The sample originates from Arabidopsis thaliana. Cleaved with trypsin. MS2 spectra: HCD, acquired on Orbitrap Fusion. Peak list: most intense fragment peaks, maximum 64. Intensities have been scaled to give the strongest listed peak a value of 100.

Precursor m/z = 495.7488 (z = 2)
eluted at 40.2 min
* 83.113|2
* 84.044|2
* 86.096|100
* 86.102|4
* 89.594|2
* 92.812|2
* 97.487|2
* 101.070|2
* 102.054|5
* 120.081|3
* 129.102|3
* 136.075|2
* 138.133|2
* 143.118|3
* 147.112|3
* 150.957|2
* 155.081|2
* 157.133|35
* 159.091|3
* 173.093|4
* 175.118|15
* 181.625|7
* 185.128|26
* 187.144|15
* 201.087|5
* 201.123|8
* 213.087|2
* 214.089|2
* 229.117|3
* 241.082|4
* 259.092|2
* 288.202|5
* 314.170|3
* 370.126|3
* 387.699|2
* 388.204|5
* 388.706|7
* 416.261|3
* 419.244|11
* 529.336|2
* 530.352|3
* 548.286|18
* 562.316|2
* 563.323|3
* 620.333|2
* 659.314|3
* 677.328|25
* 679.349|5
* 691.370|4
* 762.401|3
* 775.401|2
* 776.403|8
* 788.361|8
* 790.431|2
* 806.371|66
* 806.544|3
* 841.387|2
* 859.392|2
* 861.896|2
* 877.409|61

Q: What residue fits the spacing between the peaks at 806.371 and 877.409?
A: Taking the difference yields 71.038, in agreement with alanine (A), residue mass 71.037.

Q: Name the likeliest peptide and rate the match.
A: IAEEEMLR - near certain

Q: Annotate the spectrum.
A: 86.096 Imm-L/I, 806.371 y6, 877.409 y7, 157.133 a2, 185.128 b2, 677.328 y5, 548.286 y4, 175.118 y1, 419.244 y3, 788.361 y6-H2O, 201.087 int AE, 288.202 y2, 102.054 Imm-E, 173.093 int AE-CO, 241.082 int EE-H2O, 659.314 y5-H2O, 314.170 b3, 259.092 int EE, 859.392 y7-H2O, 84.044 Imm-E-H2O

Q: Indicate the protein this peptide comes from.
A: (thale cress) hypothetical protein (AT9943_LOCUS17204, A0A7G2F590), residues 179 to 186; the same sequence is also encoded elsewhere (other genes: 3).

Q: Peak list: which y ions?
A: y1, y2, y3, y4, y5, y6 and y7.